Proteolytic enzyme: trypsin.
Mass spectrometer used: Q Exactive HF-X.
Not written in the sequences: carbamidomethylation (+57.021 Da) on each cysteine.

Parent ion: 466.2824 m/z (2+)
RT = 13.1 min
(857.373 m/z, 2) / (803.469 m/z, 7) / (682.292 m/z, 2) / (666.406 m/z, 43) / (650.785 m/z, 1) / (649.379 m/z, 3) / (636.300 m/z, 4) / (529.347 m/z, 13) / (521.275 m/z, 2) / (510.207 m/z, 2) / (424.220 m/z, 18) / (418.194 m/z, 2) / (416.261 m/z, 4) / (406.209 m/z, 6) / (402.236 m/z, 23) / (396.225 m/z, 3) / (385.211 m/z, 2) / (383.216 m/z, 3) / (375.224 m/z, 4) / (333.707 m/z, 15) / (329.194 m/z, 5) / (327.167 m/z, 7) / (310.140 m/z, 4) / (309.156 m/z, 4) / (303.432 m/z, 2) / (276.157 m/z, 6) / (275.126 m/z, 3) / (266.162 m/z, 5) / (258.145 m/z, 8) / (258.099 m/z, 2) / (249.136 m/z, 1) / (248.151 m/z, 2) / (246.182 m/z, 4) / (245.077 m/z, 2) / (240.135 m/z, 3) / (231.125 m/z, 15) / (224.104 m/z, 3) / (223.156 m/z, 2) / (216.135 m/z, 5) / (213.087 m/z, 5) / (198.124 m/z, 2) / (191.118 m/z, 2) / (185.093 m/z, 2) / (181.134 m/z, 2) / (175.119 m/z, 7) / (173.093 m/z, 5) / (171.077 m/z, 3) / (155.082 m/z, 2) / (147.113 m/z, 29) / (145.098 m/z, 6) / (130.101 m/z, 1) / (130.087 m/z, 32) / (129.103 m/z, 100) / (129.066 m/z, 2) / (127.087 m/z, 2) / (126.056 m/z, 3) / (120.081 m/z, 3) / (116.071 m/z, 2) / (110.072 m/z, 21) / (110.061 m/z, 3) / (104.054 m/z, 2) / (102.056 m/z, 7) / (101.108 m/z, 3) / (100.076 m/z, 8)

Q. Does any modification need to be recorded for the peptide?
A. The answer is no.

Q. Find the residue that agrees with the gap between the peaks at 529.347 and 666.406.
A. It works out to 137.059, which fits histidine (H) (residue mass 137.059).

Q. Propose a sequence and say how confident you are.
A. KHHIQLR (confidence 99%)

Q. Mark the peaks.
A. [(101.108, "a1"), (110.072, "imm. H"), (175.119, "y1"), (248.151, "b2-H2O"), (249.136, "b2-NH3"), (266.162, "b2"), (333.707, "y5++"), (375.224, "a3"), (385.211, "b3-H2O"), (402.236, "y6++"), (416.261, "y3"), (529.347, "y4"), (649.379, "y5-NH3"), (666.406, "y5"), (803.469, "y6")]

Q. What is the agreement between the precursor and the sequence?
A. Since the calculated m/z is 466.2829, the error works out to -1.0 ppm.

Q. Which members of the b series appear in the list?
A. b2.

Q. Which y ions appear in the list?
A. y1, y3, y4, y5 and y6.

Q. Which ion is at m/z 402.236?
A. The peak at m/z 402.236 comes from y6++, that is, the last 6 residues (HHIQLR), charge 2+.